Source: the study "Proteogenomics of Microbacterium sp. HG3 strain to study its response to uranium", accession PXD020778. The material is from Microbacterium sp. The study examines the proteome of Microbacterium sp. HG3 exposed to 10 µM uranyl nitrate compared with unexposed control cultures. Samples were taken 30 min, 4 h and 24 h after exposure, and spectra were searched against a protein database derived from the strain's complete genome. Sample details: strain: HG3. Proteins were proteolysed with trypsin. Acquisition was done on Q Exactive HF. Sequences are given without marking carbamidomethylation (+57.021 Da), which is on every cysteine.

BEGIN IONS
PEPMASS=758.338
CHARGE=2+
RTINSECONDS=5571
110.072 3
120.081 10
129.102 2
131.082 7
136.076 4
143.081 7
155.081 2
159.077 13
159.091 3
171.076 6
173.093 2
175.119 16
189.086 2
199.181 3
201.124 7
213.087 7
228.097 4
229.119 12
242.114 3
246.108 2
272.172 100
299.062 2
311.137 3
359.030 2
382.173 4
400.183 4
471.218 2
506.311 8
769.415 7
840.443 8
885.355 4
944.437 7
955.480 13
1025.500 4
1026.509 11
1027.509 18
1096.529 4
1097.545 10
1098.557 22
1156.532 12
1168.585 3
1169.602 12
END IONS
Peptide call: IDMPDWGGWADPR [probable, 90%]
Formula: C68H94N18O20S | Calculated monoisotopic mass: 1514.6612 Da | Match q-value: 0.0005 | Precursor neutral mass: 1514.661 Da | Order taken from the database: I1-D2, M3-D5, W6-D11
Peak labels: {"272.172": "y2", "175.119": "y1", "229.119": "b2", "944.437": "y8", "213.087": "int PD", "201.124": "a2", "159.091": "W immonium"}